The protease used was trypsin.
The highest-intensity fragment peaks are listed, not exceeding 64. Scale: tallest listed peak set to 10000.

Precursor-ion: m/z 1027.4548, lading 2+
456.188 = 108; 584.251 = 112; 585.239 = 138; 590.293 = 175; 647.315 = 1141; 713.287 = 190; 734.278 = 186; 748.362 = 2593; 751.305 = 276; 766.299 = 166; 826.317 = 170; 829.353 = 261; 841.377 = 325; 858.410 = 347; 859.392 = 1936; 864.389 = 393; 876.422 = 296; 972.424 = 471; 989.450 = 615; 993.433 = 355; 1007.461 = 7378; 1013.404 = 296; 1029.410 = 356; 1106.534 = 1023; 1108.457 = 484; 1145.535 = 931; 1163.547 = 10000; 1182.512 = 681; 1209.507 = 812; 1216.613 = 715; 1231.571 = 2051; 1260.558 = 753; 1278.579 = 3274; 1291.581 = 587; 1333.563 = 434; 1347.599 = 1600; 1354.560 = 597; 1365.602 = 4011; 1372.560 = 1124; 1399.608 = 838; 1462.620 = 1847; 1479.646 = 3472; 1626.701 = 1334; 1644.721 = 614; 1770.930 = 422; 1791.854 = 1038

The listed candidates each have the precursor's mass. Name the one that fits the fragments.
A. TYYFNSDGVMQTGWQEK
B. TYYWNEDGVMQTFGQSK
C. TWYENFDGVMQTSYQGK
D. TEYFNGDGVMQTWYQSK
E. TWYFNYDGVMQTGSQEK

A: TYYFNSDGVMQTGWQEK. b and y ions that find a matching peak: 10 for A, 2 for B, 1 for C, 1 for D and 0 for E.

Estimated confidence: 99%
Peak annotations: 590.293 -> y4, 647.315 -> y5, 748.362 -> y6, 876.422 -> y7, 1007.461 -> y8, 1106.534 -> y9, 1163.547 -> y10, 1278.579 -> y11, 1365.602 -> y12, 1479.646 -> y13, 858.410 -> y7-H2O, 859.392 -> y7-NH3, 989.450 -> y8-H2O, 1145.535 -> y10-H2O, 1260.558 -> y11-H2O, 1347.599 -> y12-H2O, 1462.620 -> y13-NH3